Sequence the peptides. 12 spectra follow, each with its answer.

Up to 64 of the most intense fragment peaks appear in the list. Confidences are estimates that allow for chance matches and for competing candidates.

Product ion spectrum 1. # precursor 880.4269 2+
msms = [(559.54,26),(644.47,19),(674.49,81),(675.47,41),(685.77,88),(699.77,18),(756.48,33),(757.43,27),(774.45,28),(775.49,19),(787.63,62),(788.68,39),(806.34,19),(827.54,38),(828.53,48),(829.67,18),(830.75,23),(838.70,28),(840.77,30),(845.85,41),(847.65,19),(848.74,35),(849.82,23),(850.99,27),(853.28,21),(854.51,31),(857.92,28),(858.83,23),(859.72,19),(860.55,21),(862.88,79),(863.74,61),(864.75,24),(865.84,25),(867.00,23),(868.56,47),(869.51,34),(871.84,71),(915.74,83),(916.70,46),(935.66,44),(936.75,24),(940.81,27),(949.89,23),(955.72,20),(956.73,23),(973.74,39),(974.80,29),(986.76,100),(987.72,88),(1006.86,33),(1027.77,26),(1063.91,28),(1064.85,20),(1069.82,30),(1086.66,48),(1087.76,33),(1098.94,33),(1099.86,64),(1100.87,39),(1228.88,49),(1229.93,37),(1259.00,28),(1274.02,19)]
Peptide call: SGSGNEELAQIDAEIAR [fairly high]
Measured neutral mass: 1758.839 Da; Order taken from the database: S1-E6, A13-R17
Ion assignments: y5 at 559.54; b7-NH3 at 644.47; y6 at 674.49; y6 13C at 675.47; b8-H2O at 756.48; b8 at 774.45; y7 at 787.63; y7 13C at 788.68; b9-H2O at 827.54; parent-H2O^2 at 871.84; y8 at 915.74; y8 13C at 916.70; b10-H2O at 955.72; b10 at 973.74; b10 13C at 974.80; y9 at 986.76; b11 at 1086.66; b11 13C at 1087.76; y10 at 1099.86; y10 13C at 1100.87; y11 at 1228.88; y11 13C at 1229.93

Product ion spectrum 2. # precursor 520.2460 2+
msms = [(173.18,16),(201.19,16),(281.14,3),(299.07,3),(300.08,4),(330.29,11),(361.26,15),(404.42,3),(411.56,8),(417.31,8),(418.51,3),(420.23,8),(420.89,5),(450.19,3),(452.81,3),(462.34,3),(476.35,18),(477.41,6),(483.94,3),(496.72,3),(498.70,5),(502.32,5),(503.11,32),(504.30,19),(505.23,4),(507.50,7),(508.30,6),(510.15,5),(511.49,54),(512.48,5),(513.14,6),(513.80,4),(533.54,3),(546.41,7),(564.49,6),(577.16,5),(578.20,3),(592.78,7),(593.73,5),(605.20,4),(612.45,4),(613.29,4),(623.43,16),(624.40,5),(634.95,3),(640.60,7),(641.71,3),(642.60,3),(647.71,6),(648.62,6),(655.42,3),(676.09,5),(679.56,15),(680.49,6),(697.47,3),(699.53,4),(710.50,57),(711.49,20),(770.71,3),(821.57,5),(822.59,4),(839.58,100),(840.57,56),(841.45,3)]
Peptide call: SLESFDWR [high]
Measured neutral mass: 1038.477 Da; Order taken from the database: S1-L2, W7-R8
Ion assignments: a2 at 173.18; b2 at 201.19; b3 at 330.29; y2 at 361.26; y6-H2O^2 at 411.56; b4 at 417.31; y6^2 at 420.23; y3 at 476.35; y3 13C at 477.41; parent-H2O^2 at 511.49; b5-H2O at 546.41; b5 at 564.49; y4 at 623.43; y4 13C at 624.40; b6 at 679.56; b6 13C at 680.49; y5 at 710.50; y5 13C at 711.49; y6 at 839.58; y6 13C at 840.57

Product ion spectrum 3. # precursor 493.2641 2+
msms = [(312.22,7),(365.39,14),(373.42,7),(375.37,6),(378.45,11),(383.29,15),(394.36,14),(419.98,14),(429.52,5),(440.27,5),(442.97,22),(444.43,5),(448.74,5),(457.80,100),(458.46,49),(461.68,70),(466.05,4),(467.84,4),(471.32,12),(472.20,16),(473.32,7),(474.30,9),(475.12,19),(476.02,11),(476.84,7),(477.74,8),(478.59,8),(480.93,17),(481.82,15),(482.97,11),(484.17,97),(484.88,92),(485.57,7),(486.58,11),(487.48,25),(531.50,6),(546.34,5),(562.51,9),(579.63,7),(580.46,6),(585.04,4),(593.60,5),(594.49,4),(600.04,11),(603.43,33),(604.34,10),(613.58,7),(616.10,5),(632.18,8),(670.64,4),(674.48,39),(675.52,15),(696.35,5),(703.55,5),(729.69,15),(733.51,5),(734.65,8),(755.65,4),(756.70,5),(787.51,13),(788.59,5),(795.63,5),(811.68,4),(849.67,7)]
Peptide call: TPIAGYAHR [high]
Measured neutral mass: 984.514 Da; Order taken from the database: Y6-R9
Ion assignments: b4-H2O or y3-H2O at 365.39; y3 or b4 at 383.29; y7^2 at 394.36; b5 at 440.27; y8^2 at 442.97; parent-H2O^2 at 484.17; y4 at 546.34; y5 at 603.43; y5 13C at 604.34; y6 at 674.48; y6 13C at 675.52; y7 at 787.51; y7 13C at 788.59

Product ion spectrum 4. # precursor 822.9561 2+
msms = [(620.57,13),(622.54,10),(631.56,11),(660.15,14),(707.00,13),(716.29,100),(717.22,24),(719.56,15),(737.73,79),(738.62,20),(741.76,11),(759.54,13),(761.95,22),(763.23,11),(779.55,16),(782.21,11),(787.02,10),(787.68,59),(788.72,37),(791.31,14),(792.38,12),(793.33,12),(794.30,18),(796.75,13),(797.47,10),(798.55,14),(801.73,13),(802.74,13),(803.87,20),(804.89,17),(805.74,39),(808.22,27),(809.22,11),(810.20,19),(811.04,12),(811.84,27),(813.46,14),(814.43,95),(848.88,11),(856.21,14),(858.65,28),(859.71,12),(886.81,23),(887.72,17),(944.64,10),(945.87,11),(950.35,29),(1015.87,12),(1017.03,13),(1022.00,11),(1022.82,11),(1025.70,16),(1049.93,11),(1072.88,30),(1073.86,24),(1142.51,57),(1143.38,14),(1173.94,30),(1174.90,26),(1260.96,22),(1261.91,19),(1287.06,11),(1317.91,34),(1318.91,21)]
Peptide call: KDDLTGEVPVAFVVR [fairly high]
Measured neutral mass: 1643.898 Da; Order taken from the database: K1-D3, P9-R15
Ion assignments: b7 at 759.54; y7 at 787.68; y7 13C at 788.72; parent-H2O^2 at 814.43; b8 at 858.65; b8 13C at 859.71; y8 at 886.81; y9 at 1015.87; y10 at 1072.88; y10 13C at 1073.86; y11 at 1173.94; y11 13C at 1174.90; y12 at 1287.06

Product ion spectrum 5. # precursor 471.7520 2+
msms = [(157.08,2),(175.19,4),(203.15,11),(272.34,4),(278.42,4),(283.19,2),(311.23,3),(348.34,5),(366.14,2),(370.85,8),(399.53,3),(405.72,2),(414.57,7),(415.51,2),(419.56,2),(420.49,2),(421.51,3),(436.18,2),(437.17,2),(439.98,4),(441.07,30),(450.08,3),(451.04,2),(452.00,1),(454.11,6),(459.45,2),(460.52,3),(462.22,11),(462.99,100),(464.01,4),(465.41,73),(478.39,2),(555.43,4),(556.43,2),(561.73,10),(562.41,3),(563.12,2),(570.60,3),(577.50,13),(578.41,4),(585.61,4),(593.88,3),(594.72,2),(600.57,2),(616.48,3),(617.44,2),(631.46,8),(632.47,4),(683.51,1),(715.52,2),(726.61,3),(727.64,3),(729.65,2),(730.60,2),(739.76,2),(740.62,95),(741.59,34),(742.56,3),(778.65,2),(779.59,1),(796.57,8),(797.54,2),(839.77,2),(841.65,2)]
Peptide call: TTYVM[+15.9949]AIK [high]
Measured neutral mass: 941.489 Da; Order taken from the database: M5-I7
Ion assignments: a2 at 175.19; b2 at 203.15; b3-H2O at 348.34; y6^2 at 370.85; y7^2 at 421.51; parent-H2O^2 at 462.99; b4 at 465.41; y4 at 478.39; y5 at 577.50; y5 13C at 578.41; y6 at 740.62; y6 13C at 741.59; b7 at 796.57; b7 13C at 797.54; y7 at 841.65

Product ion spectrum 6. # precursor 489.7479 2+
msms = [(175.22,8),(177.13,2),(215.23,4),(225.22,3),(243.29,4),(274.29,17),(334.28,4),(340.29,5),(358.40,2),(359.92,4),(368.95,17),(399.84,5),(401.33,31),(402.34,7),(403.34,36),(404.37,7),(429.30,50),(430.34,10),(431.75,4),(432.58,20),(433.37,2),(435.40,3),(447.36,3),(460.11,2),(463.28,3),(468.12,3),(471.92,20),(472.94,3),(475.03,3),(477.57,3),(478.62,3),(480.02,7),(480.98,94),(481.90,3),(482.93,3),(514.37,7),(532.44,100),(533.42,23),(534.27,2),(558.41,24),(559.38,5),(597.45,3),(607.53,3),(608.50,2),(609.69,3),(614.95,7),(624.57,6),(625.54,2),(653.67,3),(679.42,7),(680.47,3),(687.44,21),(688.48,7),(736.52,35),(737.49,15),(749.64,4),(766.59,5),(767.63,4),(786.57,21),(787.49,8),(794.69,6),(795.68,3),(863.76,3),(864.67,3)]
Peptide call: ELGFEEVR [high]
Measured neutral mass: 977.481 Da; Order taken from the database: E1-L2
Ion assignments: y1 at 175.22; a2 at 215.23; b2-H2O at 225.22; b2 at 243.29; y2 at 274.29; y6^2 at 368.95; y3 at 403.34; y3 13C at 404.37; b4-H2O at 429.30; b4-H2O 13C at 430.34; b4 at 447.36; parent-H2O^2 at 480.98; y4-H2O at 514.37; y4 at 532.44; y4 13C at 533.42; b5-H2O at 558.41; b5-H2O 13C at 559.38; y5 at 679.42; y5 13C at 680.47; b6-H2O at 687.44; b6-H2O 13C at 688.48; y6 at 736.52; y6 13C at 737.49; b7-H2O at 786.57; b7-H2O 13C at 787.49

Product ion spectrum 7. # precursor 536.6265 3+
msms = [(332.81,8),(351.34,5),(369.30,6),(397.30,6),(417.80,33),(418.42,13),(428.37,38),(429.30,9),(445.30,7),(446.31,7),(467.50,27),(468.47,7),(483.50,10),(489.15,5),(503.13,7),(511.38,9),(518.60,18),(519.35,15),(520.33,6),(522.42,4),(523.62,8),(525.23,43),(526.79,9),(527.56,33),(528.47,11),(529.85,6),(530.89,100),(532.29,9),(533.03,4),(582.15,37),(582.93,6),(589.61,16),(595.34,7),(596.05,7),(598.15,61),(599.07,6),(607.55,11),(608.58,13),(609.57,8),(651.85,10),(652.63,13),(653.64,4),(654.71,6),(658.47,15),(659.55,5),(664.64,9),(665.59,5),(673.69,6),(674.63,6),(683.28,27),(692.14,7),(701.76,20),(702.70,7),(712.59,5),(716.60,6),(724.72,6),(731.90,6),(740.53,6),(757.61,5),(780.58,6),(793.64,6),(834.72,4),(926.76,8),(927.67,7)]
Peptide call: QDGLNFVGLHVPVGR [high]
Measured neutral mass: 1606.858 Da; Order taken from the database: Q1-D2, N5-F6, G8-L9, P12-R15
Ion assignments: y6^2 at 332.81; y8^2 at 417.80; y4 at 428.37; y4 13C at 429.30; y9^2 at 467.50; b5-NH3 at 511.38; y5 at 527.56; parent-H2O^3 at 530.89; b11-H2O^2 at 582.15; y11^2 at 598.15; y12^2 at 654.71; b6-NH3 at 658.47; b6-NH3 13C at 659.55; y6 at 664.64; y6 13C at 665.59; y13^2 at 683.28; y8 at 834.72

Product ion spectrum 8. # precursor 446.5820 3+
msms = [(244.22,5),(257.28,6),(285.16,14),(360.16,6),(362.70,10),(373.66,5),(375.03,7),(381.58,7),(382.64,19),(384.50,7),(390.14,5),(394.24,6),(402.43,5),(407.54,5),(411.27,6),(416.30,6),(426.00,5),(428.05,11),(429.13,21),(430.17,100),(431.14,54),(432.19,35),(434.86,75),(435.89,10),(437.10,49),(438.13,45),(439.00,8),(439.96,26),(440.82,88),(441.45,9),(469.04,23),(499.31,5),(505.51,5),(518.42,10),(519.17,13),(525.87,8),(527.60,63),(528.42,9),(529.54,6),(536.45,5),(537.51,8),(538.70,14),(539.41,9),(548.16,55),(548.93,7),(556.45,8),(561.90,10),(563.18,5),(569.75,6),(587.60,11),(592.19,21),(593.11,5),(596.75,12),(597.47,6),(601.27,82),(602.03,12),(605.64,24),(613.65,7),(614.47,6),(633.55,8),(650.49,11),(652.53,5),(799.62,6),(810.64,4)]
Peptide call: HFGLLRPDGTPK [fairly high]
Measured neutral mass: 1336.724 Da; Order taken from the database: G3-R6, G9-T10
Ion assignments: y2 at 244.22; b2 at 285.16; b6^2 at 362.70; b7^2 at 411.27; parent-H2O^3 at 440.82; b8^2 at 469.04; y10^2 at 527.60; b10^2 at 548.16; b11^2 at 596.75; y11^2 at 601.27

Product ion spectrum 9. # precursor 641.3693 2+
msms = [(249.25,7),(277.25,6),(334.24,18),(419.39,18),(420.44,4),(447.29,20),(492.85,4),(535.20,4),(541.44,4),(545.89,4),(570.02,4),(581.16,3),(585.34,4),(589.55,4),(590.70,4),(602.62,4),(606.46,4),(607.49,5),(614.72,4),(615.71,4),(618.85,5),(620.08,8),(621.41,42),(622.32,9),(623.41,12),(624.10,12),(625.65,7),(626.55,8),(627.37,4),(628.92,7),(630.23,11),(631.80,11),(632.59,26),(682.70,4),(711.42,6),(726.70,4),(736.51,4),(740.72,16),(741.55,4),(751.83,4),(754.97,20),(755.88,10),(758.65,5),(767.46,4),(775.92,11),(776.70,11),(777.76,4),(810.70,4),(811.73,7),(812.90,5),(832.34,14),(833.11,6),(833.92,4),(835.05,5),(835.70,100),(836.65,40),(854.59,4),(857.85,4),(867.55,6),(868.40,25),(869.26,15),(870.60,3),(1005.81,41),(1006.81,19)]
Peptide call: LYGLPTLVMFK [fairly high]
Measured neutral mass: 1280.724 Da; Order taken from the database: L1-Y2, P5-L7, V8-K11
Ion assignments: a2 at 249.25; b3 at 334.24; a4 at 419.39; b4 at 447.29; parent-H2O^2 at 632.59; b7-H2O at 740.72; b7-H2O 13C at 741.55; b7 at 758.65; y7 at 835.70; y7 13C at 836.65; y9 at 1005.81; y9 13C at 1006.81

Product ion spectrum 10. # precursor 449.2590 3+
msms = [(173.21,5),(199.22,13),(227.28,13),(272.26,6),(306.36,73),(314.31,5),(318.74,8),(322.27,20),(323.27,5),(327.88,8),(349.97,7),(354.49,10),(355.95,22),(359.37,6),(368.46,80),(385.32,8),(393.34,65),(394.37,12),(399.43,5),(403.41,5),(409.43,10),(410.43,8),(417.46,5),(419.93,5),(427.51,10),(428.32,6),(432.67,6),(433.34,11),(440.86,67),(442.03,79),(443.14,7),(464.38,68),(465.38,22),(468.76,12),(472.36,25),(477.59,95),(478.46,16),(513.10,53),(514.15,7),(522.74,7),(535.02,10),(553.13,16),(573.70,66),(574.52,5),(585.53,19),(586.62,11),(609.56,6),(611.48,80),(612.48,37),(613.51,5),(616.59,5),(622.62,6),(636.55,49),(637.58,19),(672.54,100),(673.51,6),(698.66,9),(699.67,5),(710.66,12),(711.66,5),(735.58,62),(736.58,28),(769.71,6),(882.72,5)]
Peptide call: KIPAPEVFAAFR [high]
Measured neutral mass: 1344.755 Da; Order taken from the database: P3-E6, F11-R12
Ion assignments: y5^2 at 306.36; b6^2 at 318.74; y2 at 322.27; y6^2 at 355.95; b7-H2O^2 at 359.37; b7^2 at 368.46; y3 at 393.34; y3 13C at 394.37; b8^2 at 442.03; y4 at 464.38; y4 13C at 465.38; b9^2 at 477.59; b10^2 at 513.10; y10^2 at 553.13; y11^2 at 609.56; y5 at 611.48; y5 13C at 612.48; b6 at 636.55; b6 13C at 637.58; y6 at 710.66; y6 13C at 711.66; b7 at 735.58; b7 13C at 736.58; b8 at 882.72

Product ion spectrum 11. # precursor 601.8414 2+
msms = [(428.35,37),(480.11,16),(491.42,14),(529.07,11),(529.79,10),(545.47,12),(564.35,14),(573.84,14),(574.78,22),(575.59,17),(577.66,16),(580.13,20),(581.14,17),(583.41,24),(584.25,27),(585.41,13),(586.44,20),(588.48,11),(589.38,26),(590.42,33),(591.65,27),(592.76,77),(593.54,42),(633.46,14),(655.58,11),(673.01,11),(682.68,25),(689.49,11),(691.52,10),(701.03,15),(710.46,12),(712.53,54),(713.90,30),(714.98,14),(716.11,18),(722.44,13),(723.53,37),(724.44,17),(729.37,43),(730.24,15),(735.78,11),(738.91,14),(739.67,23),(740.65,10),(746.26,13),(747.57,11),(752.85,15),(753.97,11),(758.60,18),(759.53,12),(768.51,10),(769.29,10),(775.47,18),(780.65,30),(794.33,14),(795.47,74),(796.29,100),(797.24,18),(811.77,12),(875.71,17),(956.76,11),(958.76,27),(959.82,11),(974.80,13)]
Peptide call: LMFVGNIPVGR [fairly high]
Measured neutral mass: 1201.668 Da; Order taken from the database: L1-M2, F3-V4, N6-I7, P8-R11
Ion assignments: y4 at 428.35; b4 at 491.42; parent-H2O^2 at 592.76; y6 at 655.58; y7 at 712.53; b7 at 775.47; y9 at 958.76; y9 13C at 959.82

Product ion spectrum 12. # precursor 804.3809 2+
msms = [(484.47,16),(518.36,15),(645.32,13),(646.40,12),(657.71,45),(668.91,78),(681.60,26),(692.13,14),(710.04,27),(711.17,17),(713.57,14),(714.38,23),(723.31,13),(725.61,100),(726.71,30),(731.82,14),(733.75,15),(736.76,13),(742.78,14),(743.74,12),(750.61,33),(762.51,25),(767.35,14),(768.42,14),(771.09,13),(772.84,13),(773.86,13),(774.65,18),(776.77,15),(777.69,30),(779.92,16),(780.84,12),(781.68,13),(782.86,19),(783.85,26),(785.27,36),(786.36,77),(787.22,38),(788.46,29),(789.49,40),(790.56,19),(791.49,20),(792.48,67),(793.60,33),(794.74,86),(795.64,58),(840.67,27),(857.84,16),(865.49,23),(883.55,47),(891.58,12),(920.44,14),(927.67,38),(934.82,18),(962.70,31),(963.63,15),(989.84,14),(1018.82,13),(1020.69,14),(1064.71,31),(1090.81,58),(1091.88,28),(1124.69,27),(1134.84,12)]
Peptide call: SSEDVYSDPGSPVLR [fairly high]
Measured neutral mass: 1606.747 Da; Order taken from the database: S1-V5, P9-S11, P12-R15
Ion assignments: y4 at 484.47; b5 at 518.36; b6 at 681.60; y7 at 725.61; y7 13C at 726.71; b7 at 768.42; y8 at 840.67; b8-H2O at 865.49; b8 at 883.55; y9 at 927.67; y10 at 1090.81; y10 13C at 1091.88; b11 at 1124.69

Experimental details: The specimen is from Selaginella moellendorffii. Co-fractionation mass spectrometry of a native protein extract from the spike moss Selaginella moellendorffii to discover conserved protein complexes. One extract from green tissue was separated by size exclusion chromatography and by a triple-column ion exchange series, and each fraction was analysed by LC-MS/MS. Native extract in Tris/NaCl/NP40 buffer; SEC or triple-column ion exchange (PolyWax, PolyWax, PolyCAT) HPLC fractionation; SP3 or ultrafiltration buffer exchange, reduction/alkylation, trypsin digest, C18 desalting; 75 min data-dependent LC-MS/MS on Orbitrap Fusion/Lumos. enzyme=trypsin. Measured on Orbitrap Fusion Lumos. Fragment m/z values are accurate only to about 0.5.